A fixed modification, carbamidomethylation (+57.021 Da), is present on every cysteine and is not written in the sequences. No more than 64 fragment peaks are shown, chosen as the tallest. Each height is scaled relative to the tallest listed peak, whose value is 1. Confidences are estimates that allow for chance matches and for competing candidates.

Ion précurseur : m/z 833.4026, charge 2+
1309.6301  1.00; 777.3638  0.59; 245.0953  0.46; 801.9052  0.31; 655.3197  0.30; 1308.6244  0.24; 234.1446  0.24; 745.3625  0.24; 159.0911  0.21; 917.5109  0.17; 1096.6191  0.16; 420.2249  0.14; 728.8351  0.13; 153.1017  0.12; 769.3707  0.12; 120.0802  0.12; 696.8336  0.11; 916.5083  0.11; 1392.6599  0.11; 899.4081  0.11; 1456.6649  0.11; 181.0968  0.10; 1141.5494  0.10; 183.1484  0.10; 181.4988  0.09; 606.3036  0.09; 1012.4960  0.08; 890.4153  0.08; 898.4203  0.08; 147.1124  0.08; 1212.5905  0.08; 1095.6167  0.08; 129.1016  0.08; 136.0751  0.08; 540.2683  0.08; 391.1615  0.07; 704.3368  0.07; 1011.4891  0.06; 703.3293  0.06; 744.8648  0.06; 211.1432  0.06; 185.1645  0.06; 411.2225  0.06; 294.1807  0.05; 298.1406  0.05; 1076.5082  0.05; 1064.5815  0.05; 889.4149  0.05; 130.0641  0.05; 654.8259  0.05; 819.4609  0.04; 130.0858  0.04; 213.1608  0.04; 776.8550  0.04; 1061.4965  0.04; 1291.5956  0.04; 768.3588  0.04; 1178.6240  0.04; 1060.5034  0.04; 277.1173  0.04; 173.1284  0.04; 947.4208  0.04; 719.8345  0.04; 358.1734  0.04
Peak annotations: y1 +K = 147.1124 | y2 +S = 234.1446 | y3 +W = 420.2249 | y4 +W = 606.3036 | y5 +Y = 769.3707 | y6 +E = 898.4203 | y7 +L = 1011.4891 | y10 +PAE = 1308.6244 | y10^2+ = 654.8259 | y12^2+ +PM[Oxidation] = 776.8550 | b2 +IP = 211.1432 | b3 +M[Oxidation] = 358.1734 | b6 +PAE = 655.3197 | b9 +LEY = 1060.5034 | y1-H2O = 129.1016 | y1-NH3 = 130.0858 | y10-NH3 = 1291.5956 | y11-NH3^2+ = 719.8345 | y12-CH4SO^2+ = 744.8648 | y12-NH3^2+ = 768.3588 | b3-CH4SO = 294.1807 | a2 = 183.1484 | int PAE = 298.1406 | int PAEL = 411.2225 | int PAELE = 540.2683 | int PAELEY = 703.3293 | imm. Y = 136.0751 | imm. W = 159.0911
Sequences that fit:
  IPM[Oxidation]PAELEYWWSK: firm
PTMs: oxidation on M3
Elemental formula: C80H112N16O21S
Error: -0.1 ppm
Explained intensity: 33%
Bond coverage: 10 of 12
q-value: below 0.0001
Taxon: Pisum sativum
Observed mass: 1664.791 Da
Order taken from the database: P4-E6

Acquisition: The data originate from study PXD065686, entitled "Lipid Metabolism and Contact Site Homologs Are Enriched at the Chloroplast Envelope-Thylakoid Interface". The biological source of the sample is Lathyrus oleraceus. Experimental condition: material: chloroplast membrane fraction; extract: sucrose gradient membrane fraction, in-gel tryptic digest. The enzyme used for digestion was trypsin. The peptides were measured on Orbitrap Eclipse.